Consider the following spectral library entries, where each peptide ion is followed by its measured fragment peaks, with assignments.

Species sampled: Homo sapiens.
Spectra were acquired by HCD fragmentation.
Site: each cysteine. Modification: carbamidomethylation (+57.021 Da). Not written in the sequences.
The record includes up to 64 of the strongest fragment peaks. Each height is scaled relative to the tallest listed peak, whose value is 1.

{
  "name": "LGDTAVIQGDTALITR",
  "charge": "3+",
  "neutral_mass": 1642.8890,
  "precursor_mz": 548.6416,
  "mass": [1087.620,974.531,957.509,956.513,939.494,846.473,828.459,789.450,674.424,670.382,665.394,573.375,557.296,539.286,529.303,512.274,502.338,478.766,469.758,458.228,456.175,444.211,440.217,438.166,430.232,426.200,414.203,413.205,389.253,387.189,386.214,385.247,385.209,372.226,367.127,345.143,339.131,327.132,301.116,288.120,286.141,283.106,276.168,274.105,272.161,270.109,259.142,256.094,254.151,242.151,230.078,217.084,213.161,199.182,199.073,185.166,175.120,173.093,171.114,157.135,145.098,143.119,131.119,120.082],
  "int": [0.06,0.30,0.20,0.09,0.05,1.00,0.16,0.19,0.49,0.08,0.04,0.39,0.47,0.19,0.10,0.05,0.63,0.21,0.05,0.33,0.07,0.21,0.12,0.08,0.05,0.06,0.05,0.05,0.55,0.10,0.08,0.06,0.05,0.05,0.05,0.18,0.05,0.20,0.09,0.06,0.16,0.05,0.24,0.12,0.20,0.06,0.08,0.11,0.05,0.14,0.06,0.05,0.06,0.05,0.07,0.06,0.16,0.16,0.11,0.05,0.06,0.09,0.05,0.06],
  "label": ["y10","y9","y9-NH3","y9-H2O","","y8","y8-H2O","y7","y6","b7","","y5","b6","b6-H2O","a6","","y4","y9-H2O++","","b5","","","b5-H2O","","a5","","internal-IQGD","","y3","b4","","internal-TAVI","","y3-NH3","","internal-GDTA","","","internal-QGD","internal-DTA","b3","","y2","internal-GDT","internal-TAV","internal-DTA-H2O","y2-NH3","internal-GDT-H2O","internal-TAV-H2O","internal-IQ","","internal-DT","internal-VI","","internal-DT-H2O","internal-VI-CO","y1","internal-TA","b2","","internal-TA-CO","a2","",""]
}
Assignment confidence: almost certain, 99%

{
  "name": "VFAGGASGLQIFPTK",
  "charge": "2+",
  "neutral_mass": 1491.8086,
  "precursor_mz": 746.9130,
  "mass": [1246.671,1175.628,1118.624,1058.484,1038.337,990.560,977.497,960.555,903.523,902.467,850.473,733.425,703.947,633.301,605.375,509.987,502.486,492.283,435.270,423.663,357.253,345.212,339.539,327.204,249.125,247.144,242.150,219.149,218.817,207.522,201.124,199.182,199.107,197.128,182.022,175.119,169.097,155.081,147.113,141.103,136.076,129.102,124.427,120.081,120.074,111.006,110.071],
  "int": [0.57,0.57,0.11,0.30,0.09,0.35,0.10,0.08,0.27,0.08,0.09,0.10,0.10,0.12,0.08,0.07,0.07,0.47,0.30,0.06,0.08,0.64,0.07,0.06,0.08,0.64,0.06,1.00,0.05,0.05,0.05,0.05,0.11,0.08,0.06,0.24,0.08,0.05,0.07,0.04,0.08,0.14,0.04,0.88,0.05,0.04,0.12],
  "label": ["y13","y12","y11","","","y9","","","y8","","","y6","","","y5","","","y4","","","","y3","","y3-H2O","","b2","internal-LQ","a2","","","","","internal-PT","","","","","","y1","","","y1-H2O","","Imm-F","","",""]
}
Assignment confidence: almost certain, 99%